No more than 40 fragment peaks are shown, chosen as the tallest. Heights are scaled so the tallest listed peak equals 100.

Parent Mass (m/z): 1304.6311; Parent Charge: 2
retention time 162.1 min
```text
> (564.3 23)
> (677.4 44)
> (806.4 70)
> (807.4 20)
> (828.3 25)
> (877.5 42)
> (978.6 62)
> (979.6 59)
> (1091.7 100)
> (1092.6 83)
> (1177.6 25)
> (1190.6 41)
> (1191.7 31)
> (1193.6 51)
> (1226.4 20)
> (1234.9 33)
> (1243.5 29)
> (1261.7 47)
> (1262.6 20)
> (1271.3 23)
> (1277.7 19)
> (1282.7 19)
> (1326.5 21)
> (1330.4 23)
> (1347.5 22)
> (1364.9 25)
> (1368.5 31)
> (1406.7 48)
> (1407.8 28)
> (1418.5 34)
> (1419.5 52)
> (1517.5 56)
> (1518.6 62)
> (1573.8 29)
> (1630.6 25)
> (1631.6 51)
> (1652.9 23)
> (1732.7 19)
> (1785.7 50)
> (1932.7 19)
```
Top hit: [Acetyl]-SSDFEGYEQDFAVLTAEITSK[TMT6plex] [probable, 90%]
Modifications: acetylation on the N-terminus and a TMT 6/10/11-plex tag on K21
Mass error: +1.7 ppm
Bond coverage: 9 of 20
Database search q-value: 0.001
Species: Homo sapiens
Order not fixed by the main ion series: S1-Y7, E8-F11, T19-K21
Identified fragments:
564.3  y3
677.4  y4
806.4  y5
807.4  y5 iso1
828.3  b7
877.5  y6
978.6  y7
1091.7  y8
1092.6  y8 iso1
1190.6  y9
1191.7  y9 iso1
1261.7  y10
1262.6  y10 iso1
1330.4  b11-17
1347.5  b11
1418.5  b12
1517.5  b13
1518.6  b13 iso1
1630.6  b14
1785.7  b16-17

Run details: The sample was obtained from Homo sapiens. Sample conditions: fraction: 17. The digesting enzyme was trypsin. Run on Orbitrap Fusion Lumos, fragmented with CID. Expect fragment mass errors of up to 0.5 m/z.